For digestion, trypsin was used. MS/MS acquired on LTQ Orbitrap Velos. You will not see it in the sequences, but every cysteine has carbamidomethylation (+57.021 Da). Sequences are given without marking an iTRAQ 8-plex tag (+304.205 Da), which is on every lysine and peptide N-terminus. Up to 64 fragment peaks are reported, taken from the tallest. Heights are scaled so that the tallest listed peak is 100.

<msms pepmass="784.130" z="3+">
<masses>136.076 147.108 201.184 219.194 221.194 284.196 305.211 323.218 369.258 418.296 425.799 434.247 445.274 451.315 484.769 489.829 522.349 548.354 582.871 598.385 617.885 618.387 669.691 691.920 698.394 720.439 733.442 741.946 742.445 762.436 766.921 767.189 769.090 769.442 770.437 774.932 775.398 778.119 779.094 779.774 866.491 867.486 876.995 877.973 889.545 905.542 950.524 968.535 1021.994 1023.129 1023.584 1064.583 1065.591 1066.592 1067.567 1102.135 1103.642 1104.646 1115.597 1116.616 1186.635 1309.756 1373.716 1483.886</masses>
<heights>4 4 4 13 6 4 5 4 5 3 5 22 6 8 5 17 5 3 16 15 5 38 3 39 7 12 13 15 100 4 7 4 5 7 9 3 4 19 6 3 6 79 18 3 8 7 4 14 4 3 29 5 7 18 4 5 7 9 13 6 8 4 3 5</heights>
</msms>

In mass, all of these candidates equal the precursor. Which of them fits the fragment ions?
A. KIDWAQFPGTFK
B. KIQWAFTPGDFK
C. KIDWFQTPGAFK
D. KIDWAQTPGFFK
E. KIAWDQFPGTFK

Choice B, KIQWAFTPGDFK. Matching b and y ions: 6 for A, 19 for B, 6 for C, 6 for D and 6 for E.

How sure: 0.99
Peak identities: 742.45 [b7++]; 867.49 [y5]; 691.92 [b6++]; 618.39 [b5++]; 434.25 [y5++]; 778.12 [precursor-H2O+++]; 877.00 [b10++]; 489.83 [b3++]; 582.87 [b4++]; 598.39 [y2]; 968.54 [y6]; 733.44 [b7-H2O++]; 1115.60 [y7]; 770.44 [y4]; 451.32 [y1]; 1186.64 [y8]; 369.26 [b1++]; 305.21 [tag ion]; 1483.89 [b7]; 484.77 [y6++]; 425.80 [b2++]; 950.52 [b11++]